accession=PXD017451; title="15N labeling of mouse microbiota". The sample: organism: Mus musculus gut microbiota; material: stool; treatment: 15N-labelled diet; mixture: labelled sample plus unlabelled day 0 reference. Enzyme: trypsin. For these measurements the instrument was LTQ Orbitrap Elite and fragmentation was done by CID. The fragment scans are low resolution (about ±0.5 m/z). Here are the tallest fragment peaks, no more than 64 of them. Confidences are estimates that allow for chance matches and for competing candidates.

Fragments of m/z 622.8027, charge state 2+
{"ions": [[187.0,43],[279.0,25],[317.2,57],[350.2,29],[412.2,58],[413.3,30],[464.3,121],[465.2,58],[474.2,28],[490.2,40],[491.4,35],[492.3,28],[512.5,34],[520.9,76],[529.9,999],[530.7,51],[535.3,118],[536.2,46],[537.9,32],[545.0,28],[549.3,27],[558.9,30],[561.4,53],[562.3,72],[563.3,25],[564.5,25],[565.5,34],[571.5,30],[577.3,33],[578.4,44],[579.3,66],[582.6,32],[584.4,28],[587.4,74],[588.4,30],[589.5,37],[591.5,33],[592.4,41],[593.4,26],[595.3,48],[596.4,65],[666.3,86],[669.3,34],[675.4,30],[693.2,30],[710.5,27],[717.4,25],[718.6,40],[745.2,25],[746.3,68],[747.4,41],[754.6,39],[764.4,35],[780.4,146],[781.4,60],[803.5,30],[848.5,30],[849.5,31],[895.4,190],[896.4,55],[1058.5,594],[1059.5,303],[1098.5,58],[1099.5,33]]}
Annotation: b_2 (187.0), y_3 (317.2), b_3 (350.2), y_4 (464.3), y_9²⁺ (529.9), y_5 (535.3), y_5 M+1 (536.2), b_5-NH3 (562.3), b_5-NH3 M+1 (563.3), y_6 (666.3), b_6-NH3 (693.2), b_7-NH3 (764.4), y_7 (780.4), y_8 (895.4), y_8 M+1 (896.4), y_9 (1058.5), y_9 M+1 (1059.5), b_10 (1098.5), b_10 M+1 (1099.5)
Proposed sequence: SVYDNMAFGLK
Confidence in the match: near certain
Lower-ranked matches: none in contention
Formula: C56H85N13O17S
Explained intensity: 63%
Cleavages seen: 8 of 10
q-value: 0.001
Order not fixed by the main ion series: S1-V2, G9-L10